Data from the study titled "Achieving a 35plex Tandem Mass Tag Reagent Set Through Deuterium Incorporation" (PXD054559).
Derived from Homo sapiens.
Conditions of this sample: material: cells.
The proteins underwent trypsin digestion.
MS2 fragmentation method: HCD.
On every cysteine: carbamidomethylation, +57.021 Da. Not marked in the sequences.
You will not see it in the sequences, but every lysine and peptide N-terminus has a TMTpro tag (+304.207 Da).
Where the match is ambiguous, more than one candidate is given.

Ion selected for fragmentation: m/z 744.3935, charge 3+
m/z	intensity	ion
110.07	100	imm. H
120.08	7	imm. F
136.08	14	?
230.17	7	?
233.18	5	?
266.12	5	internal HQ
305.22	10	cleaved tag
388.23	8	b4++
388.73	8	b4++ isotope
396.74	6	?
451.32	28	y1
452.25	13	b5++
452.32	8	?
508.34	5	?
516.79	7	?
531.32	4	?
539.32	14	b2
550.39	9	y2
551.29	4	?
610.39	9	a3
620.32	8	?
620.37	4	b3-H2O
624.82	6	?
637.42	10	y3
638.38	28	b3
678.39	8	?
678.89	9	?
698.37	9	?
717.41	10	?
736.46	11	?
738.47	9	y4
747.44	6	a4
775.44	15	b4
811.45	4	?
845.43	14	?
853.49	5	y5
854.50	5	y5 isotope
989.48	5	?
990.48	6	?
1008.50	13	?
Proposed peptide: FSVHQQSEMDTSVK, probability 99%
PTMs: only the fixed ones; Elemental formula: C84[13C]14H157N21[15N]4O31S; Monoisotopic mass: 2230.1549 Da; Precursor mass error: +1.7 ppm; Matched intensity: 64%; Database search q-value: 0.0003; Protein match: Integrin alpha-V (ITGAV, P06756); Residues: 729-742; Precursor neutral mass: 2230.159 Da; Stretches of unproven order: F1-S2, Q6-M9